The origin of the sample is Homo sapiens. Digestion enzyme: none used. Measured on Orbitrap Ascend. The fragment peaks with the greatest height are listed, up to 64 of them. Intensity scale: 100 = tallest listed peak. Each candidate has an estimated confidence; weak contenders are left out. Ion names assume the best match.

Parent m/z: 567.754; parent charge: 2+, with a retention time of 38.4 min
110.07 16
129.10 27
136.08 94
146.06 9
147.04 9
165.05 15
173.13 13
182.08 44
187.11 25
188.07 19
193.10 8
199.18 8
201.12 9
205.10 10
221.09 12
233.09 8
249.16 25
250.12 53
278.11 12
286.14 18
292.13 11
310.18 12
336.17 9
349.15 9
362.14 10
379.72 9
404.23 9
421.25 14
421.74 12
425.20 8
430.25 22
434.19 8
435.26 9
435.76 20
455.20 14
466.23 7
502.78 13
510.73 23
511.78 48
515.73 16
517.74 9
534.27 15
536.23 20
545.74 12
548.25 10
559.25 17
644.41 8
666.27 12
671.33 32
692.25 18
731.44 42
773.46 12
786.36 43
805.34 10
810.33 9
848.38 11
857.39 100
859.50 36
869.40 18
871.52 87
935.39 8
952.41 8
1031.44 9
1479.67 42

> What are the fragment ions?
534.27 is y(4)+; 671.33 is y(5)+ +H; 336.17 is y(5)++; 786.36 is y(6)+ +D; 857.39 is y(7)+ +A; 510.73 is y(8)++ +Y; 278.11 is b(2)+ +NY; 349.15 is b(3)+ +A; 250.12 is a(2)+; 559.25 is prec-NH3++; 110.07 is immonium H; 136.08 is immonium Y

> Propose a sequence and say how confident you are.
NYADHVREM
Match confidence: confident

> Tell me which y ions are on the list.
y4, y5, y6, y7 and y8.

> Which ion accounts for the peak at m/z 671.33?
For m/z 671.33, the assignment is y(5)+: the last 5 residues (HVREM), charge 1+.

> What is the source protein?
Oxaloacetate tautomerase FAHD1, mitochondrial (FAHD1, Q6P587), residues 23 to 31.

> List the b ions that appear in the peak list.
b2 and b3.